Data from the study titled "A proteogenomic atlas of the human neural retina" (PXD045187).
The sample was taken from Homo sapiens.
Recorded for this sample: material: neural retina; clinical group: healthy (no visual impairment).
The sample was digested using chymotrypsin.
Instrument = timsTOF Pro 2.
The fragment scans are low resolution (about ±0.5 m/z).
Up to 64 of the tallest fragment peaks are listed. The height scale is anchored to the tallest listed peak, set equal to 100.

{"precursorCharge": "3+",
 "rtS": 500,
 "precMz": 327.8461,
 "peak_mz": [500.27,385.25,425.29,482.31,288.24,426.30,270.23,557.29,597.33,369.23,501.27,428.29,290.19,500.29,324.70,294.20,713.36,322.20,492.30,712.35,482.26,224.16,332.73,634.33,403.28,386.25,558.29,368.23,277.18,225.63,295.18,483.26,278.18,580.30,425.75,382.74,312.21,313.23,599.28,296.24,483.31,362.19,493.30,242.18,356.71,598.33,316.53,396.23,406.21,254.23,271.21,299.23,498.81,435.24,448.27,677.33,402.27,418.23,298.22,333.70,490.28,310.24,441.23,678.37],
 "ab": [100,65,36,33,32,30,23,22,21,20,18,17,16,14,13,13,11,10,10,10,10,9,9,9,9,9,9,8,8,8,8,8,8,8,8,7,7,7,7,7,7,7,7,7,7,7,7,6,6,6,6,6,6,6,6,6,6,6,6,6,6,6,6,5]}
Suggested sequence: RIDDGHRL [0.98]
Formula: C40H68N16O13
Theoretical neutral mass: 980.5152 Da
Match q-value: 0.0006
Neutral mass: 980.516 Da
Stretches of unproven order: R1-I2
Explained peaks: b2 or y2-H2O (270.23), y2 (288.24), y5++ (299.23), precursor-H2O+++ (322.20), y6++ (356.71), b3-NH3 (368.23), b3 (385.25), b3 isotope (386.25), y3 (425.29), b7++ (425.75), y4 (482.31), b4 (500.27), b5 (557.29), b5 isotope (558.29), y5 (597.33), y5 isotope (598.33), y6 (712.35)